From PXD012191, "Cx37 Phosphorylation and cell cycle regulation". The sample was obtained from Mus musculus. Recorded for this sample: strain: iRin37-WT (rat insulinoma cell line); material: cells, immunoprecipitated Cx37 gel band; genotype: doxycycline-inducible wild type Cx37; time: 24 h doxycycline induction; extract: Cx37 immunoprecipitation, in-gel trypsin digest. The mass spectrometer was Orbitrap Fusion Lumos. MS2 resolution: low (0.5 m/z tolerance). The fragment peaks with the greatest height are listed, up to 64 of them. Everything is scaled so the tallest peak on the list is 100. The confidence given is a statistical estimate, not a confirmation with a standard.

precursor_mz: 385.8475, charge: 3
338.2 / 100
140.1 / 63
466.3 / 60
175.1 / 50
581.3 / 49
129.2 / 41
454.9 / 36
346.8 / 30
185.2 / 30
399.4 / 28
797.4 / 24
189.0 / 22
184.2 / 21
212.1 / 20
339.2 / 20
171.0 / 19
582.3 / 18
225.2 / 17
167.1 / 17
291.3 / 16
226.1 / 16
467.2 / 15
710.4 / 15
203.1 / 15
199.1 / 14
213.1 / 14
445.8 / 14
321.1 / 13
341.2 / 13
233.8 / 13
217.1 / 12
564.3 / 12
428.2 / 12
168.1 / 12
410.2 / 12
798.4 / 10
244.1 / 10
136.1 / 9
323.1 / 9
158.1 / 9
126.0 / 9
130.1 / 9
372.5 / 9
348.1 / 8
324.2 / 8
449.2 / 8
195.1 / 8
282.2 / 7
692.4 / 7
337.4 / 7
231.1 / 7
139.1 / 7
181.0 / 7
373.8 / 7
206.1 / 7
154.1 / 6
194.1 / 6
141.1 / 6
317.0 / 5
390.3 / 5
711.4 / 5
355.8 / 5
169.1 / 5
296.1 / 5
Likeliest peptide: T[Phospho]VGEPESKTK (confidence 0.45); alternatively none of these (confidence 0.55)
Observed mass: 1154.521 Da
Ions assigned:
129.2: y1-H2O+
154.1: a1+
231.1: y2-NH3+
233.8: b5-H3PO4++
338.2: b3+
346.8: b6++
410.2: y7++
445.8: b8-H2O++
449.2: b4-H2O+
454.9: b8++
466.3: b5-H3PO4+
564.3: b5+